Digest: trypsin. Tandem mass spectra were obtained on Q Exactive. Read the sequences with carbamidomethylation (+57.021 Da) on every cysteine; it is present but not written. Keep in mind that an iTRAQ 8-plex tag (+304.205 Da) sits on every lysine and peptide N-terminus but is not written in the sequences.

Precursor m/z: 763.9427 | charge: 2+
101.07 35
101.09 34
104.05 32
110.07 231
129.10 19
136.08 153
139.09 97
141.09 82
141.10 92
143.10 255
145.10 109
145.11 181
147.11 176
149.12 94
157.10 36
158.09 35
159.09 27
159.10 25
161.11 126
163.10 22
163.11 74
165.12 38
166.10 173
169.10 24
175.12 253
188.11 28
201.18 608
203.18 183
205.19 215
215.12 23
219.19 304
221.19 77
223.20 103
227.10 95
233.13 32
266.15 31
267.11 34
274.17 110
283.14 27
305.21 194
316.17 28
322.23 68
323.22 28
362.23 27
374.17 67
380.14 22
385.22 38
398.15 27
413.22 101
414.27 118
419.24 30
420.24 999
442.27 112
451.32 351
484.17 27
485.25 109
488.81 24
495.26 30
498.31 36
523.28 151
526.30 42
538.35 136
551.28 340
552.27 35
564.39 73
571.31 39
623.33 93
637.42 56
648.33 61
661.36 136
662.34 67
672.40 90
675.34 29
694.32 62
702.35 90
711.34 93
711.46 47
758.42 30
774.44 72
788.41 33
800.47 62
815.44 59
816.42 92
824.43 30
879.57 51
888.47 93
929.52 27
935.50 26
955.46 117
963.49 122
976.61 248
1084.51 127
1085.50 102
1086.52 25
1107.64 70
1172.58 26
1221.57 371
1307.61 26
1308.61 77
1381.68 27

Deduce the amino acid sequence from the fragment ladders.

The neutral mass of the precursor (m/z 763.9427, 2+) is 1525.871 Da.

y series from the C-terminal end, starting value H2O + H+ (19.018):
y1 451.32: +432.30 = K(+304.21)
y2 564.39: +113.07 = L/I
y3 711.46: +147.07 = F
y 879.57: +168.11 = a gap, left open
y 976.61: +97.04 = P
y 1107.64: +131.03 = M
The whole peptide (MH+) lies 419.24 above the last y ion, matching D with the terminal +304.21

The b series is read from the N-terminus and starts from a proton (1.007):
b1 420.24: +419.23 = D with the terminal +304.21
b2 551.28: +131.04 = M
b3 648.33: +97.05 = P
b5 816.42: +168.09 = a gap (could be A + P, in either order)
b6 963.49: +147.07 = F
Last b -> MH+ - H2O (whole peptide): 545.38 = a gap (could be K(+304.21) + L/I, in either order)

The steps fix DMP[168.09 Da]FLK, where a mass stands for residues that they leave open. I and L are not distinguished.

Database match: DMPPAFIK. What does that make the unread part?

168.09 = PA (calculated 168.090)
Its calculated mass is 1525.879 Da, and the precursor gives 1525.871.

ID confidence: 99%
Identified fragments: 451.32 is y1 +K; 564.39 is y2 +I; 711.46 is y3 +F; 879.57 is y5 +PA; 976.61 is y6 +P; 488.81 is y6^2+; 1107.64 is y7 +M; 420.24 is b1 +D; 551.28 is b2 +M; 648.33 is b3 +P; 816.42 is b5 +PA; 963.49 is b6 +F; 523.28 is a2; 935.50 is a6; 266.15 is internal PPA; 316.17 is internal PAF; 413.22 is internal PPAF; 104.05 is immonium M; 305.21 is whole tag